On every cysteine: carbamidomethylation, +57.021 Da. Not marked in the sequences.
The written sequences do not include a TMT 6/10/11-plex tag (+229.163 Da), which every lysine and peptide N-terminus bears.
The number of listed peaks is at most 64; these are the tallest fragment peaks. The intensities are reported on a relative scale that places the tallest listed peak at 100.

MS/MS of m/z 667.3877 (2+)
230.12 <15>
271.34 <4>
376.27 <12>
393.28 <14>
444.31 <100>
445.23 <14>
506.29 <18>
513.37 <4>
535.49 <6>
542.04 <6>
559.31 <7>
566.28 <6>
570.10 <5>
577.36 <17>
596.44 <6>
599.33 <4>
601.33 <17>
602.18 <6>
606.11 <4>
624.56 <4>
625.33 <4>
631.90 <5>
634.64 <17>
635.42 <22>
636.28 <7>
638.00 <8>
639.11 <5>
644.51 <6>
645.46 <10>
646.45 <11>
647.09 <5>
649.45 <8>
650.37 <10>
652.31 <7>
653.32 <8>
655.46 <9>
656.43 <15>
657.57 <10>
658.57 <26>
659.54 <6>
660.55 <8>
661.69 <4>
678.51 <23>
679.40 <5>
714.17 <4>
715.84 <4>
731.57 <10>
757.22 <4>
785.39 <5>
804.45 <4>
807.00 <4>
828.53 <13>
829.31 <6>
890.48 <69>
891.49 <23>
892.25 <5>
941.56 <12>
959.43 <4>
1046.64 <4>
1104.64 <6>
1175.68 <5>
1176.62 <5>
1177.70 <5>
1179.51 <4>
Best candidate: YIATPN(+0.98)GVLR
ID confidence: firm, 99%
Other contenders: -
Molecular formula: C58[13C]4H101N14[15N]O17 | Explained intensity: 54% | Protein: VWFA and cache domain-containing protein 1 (CACHD1, Q5VU97) | Protein's organism: Homo sapiens | Measured neutral mass: 1332.761 Da | Order not shown by the fragments: P5-N6, G7-V8, L9-R10
Assignments: 393.28 b1+ | 444.31 y4+ | 445.23 y4+ isotope | 506.29 b2+ | 577.36 b3+ | 650.37 a4+ | 656.43 y6+ | 658.57 parent-H2O++ | 660.55 b4-H2O+ | 661.69 b4-H2O+ isotope | 678.51 b4+ | 679.40 b4+ isotope | 828.53 y8+ | 890.48 b6+ | 891.49 b6+ isotope | 941.56 y9+ | 1046.64 b8+

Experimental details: The sample was sourced from Homo sapiens. Proteins were cut into peptides with trypsin. Spectra were recorded on Orbitrap Fusion using CID fragmentation. Fragment m/z values are accurate only to about 0.5.